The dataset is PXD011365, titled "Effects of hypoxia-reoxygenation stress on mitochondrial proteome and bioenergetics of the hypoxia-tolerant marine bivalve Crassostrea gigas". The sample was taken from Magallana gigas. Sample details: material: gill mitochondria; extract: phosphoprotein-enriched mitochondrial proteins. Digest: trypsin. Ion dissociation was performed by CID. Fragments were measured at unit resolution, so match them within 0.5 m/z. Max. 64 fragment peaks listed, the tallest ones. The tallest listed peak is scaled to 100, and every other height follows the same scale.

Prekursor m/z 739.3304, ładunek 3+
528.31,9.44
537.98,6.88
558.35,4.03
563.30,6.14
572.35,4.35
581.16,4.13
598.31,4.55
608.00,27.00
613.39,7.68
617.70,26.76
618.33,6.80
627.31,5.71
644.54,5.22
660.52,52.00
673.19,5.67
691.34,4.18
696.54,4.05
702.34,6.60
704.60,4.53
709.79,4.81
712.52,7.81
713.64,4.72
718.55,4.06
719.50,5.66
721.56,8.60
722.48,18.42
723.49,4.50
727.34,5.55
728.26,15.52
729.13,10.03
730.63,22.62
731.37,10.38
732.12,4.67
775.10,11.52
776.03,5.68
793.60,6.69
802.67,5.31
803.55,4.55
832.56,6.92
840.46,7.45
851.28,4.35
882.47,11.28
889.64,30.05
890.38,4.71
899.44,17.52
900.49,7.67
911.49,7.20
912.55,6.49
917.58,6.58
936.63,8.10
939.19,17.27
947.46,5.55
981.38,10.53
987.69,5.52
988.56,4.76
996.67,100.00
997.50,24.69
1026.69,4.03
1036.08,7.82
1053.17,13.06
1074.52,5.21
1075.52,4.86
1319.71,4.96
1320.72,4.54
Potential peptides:
1. EDTPENKDNVYAQVC[Propionamide]EYK	40%
2. something unlisted	60%
Neutral mass: 2214.969 Da
Identified fragments:
613.39  y4
712.52  y5
840.46  y6
1074.52  y8
572.35  b5
802.67  b14^2
889.64  b15^2
713.64  y5+i